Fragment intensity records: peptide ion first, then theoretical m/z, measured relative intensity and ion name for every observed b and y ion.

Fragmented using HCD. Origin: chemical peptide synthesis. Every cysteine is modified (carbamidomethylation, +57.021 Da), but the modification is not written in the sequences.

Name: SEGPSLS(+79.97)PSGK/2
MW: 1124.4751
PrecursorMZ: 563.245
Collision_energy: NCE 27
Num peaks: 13
147.113 14 y1
204.134 8 y2
217.082 71 b2
274.103 21 b3
388.219 33 y4
426.697 55 y8++
455.208 91 y9++
519.729 5 y10++
555.217 31 y5
668.302 13 y6
755.333 31 y7
852.386 29 y8
909.408 100 y9

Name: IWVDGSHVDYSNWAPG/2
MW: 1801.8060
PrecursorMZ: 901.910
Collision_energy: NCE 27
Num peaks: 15
173.092 100 y2
244.129 11 y3
300.171 9 b2
616.770 1 y11++
687.310 2 b12++
780.349 6 b13++
795.378 3 b7
815.868 3 b14++
894.447 6 b8
1009.474 4 b9
1172.537 5 b10
1259.569 4 b11
1373.612 19 b12
1559.691 8 b13
1630.729 26 b14

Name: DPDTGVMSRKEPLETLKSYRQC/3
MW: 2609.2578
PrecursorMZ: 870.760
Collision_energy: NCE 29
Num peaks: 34
179.048 36 y1
213.087 29 b2
307.107 7 y2
328.114 43 b3
421.203 14 y6++
429.162 14 b4
477.745 7 y7++
486.183 21 b5
528.269 29 y8++
585.251 21 b6
608.785 29 b11++
626.271 14 y4
697.858 64 y11++
713.304 100 y5
713.853 14 b13++
762.380 71 y12++
778.375 14 b14++
826.427 50 y13++
828.898 29 b15++
841.398 86 y6
885.441 29 b16++
904.478 7 y14++
947.994 29 y15++
949.488 29 b17++
954.483 29 y7
1013.514 57 y16++
1055.530 43 y8
1063.048 21 y17++
1091.559 79 y18++
1142.083 43 y19++
1184.573 21 y9
1199.596 43 y20++
1216.563 21 b11
1394.710 21 y11

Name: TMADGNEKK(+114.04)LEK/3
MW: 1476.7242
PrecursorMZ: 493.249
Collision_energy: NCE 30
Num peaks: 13
147.113 5 y1
233.095 8 b2
276.155 3 y2
389.239 2 y3
501.783 2 y7++
530.293 23 y8++
587.807 14 y9++
623.325 100 y10++
631.377 4 y4
688.846 19 y11++
759.472 3 y5
888.515 2 y6
1059.579 1 y8

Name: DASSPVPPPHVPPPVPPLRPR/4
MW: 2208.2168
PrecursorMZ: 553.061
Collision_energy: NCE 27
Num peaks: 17
187.071 11 b2
274.103 4 b3
361.135 2 b4
368.235 7 y6++
375.901 9 y10+++
486.961 4 y13+++
514.822 2 y9++
519.312 4 y14+++
551.663 100 y15+++
563.348 22 y10++
584.686 2 y16+++
617.037 9 y17+++
646.047 7 y18+++
675.058 4 y19+++
729.938 4 y13++
778.465 4 y14++
826.991 13 y15++